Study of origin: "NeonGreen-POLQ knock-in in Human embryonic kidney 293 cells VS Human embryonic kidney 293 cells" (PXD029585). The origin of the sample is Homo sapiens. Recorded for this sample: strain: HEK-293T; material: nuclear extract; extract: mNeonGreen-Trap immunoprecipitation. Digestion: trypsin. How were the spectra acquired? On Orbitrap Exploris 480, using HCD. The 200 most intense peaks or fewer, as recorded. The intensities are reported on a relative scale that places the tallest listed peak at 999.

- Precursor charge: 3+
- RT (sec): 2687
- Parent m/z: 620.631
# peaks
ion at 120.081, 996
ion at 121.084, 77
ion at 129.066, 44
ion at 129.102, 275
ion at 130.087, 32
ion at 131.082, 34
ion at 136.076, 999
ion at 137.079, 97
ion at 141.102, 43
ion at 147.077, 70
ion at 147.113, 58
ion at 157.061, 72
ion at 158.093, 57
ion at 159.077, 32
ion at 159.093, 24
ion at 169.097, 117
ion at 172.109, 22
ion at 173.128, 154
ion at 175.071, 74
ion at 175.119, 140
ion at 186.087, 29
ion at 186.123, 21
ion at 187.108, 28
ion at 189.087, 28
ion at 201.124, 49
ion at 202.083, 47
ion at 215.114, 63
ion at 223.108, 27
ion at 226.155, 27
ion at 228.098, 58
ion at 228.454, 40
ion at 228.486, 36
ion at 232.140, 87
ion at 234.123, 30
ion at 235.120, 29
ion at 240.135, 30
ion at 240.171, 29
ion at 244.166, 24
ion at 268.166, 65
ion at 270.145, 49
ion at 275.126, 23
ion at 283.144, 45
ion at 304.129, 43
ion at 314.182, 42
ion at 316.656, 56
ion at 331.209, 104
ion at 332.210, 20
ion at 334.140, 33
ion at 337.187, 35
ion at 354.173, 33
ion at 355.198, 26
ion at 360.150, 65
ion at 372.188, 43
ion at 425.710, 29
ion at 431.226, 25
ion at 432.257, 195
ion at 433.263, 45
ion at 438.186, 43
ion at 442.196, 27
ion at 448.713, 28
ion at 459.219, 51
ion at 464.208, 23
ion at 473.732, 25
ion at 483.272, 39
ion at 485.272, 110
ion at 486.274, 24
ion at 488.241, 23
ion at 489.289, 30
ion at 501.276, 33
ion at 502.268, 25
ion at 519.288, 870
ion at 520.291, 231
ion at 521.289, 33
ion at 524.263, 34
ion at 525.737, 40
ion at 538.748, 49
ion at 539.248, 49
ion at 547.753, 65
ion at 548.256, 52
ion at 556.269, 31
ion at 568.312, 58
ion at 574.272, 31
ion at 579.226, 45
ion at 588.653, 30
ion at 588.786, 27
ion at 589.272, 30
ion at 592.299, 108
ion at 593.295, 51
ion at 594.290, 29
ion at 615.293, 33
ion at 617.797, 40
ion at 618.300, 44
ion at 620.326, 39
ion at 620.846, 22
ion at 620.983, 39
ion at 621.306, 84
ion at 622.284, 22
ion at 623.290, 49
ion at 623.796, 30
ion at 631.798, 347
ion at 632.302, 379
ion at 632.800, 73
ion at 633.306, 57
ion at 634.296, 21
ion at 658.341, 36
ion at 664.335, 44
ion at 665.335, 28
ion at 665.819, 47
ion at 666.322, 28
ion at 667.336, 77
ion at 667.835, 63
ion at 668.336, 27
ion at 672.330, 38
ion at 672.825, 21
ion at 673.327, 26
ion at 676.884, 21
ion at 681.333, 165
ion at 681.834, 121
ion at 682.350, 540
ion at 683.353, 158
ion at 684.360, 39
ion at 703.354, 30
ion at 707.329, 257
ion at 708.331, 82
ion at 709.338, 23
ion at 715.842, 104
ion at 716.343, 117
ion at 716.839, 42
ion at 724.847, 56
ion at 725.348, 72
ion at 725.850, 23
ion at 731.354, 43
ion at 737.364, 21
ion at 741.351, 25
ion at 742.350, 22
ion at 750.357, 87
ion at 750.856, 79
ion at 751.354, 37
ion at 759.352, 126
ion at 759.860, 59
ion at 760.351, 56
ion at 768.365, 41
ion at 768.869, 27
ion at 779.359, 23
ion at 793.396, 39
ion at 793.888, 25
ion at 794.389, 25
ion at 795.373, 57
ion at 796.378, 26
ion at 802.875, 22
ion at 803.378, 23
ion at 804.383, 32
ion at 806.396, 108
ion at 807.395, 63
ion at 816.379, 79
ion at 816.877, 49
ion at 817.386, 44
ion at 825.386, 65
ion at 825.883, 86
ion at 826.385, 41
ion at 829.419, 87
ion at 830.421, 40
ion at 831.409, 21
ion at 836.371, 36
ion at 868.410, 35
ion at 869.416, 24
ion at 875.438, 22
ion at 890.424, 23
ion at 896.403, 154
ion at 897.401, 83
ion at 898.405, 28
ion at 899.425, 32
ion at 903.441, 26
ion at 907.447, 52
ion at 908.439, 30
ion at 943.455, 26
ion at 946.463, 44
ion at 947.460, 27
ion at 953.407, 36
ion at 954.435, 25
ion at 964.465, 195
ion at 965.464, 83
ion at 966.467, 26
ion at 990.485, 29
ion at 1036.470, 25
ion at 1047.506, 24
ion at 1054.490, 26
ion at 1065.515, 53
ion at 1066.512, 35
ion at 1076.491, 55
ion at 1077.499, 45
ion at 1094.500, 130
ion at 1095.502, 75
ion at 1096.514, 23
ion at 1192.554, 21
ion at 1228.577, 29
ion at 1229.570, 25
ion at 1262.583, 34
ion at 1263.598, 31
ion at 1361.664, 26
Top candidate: KGADIM[Oxidation]YTGTVDCWRK 99%
Mods: oxidation on M6
Molecular formula: C80H126N22O25S2
Explained intensity: 34%
Backbone bonds with an ion: 12 of 15
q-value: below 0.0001
Neutral mass: 1858.871 Da
Residues whose order the peaks leave open: K1-G2, A3-D4, W14-R15
Peak identities:
120.081 → b3-H2O(2+)
129.102 → y1-H2O
130.087 → y1-NH3
136.076 → imm Y
137.079 → imm Y 13C
147.113 → y1
159.093 → imm W
169.097 → b2-NH3
186.123 → b2
240.135 → b3-NH3
316.656 → b6(2+)
354.173 → y5(2+)
372.188 → b4
448.713 → b8(2+)
473.732 → y8-H2O(2+)
485.272 → b5
486.274 → b5 13C
489.289 → y3
568.312 → b6-CH4SO
592.299 → y4
632.302 → b6
633.306 → b6 13C
707.329 → y5
708.331 → y5 13C
709.338 → y5 13C2
795.373 → b7
796.378 → b7 13C
806.396 → y6
807.395 → y6 13C
890.424 → y7-NH3
907.447 → y7
946.463 → y8-H2O
947.460 → y8-H2O 13C
964.465 → y8
965.464 → y8 13C
966.467 → y8 13C2
990.485 → b10-CH4SO
1036.470 → b10-H2O
1047.506 → y9-H2O
1054.490 → b10
1065.515 → y9
1066.512 → y9 13C
1228.577 → y10
1229.570 → y10 13C
Probable co-eluting peptide: SSANVYHHPTPAVSSNFYSTVGR, charge 4, m/z 620.30; its peaks: b2 175.071, y1 175.119, y2 232.140, y3 331.209, b4 360.150, y4 432.257, b5 459.219, y5 519.288, b6 622.284, y6 682.350, y7 829.419, b8 896.403, b10 1094.500, b12 1262.583, b13 1361.664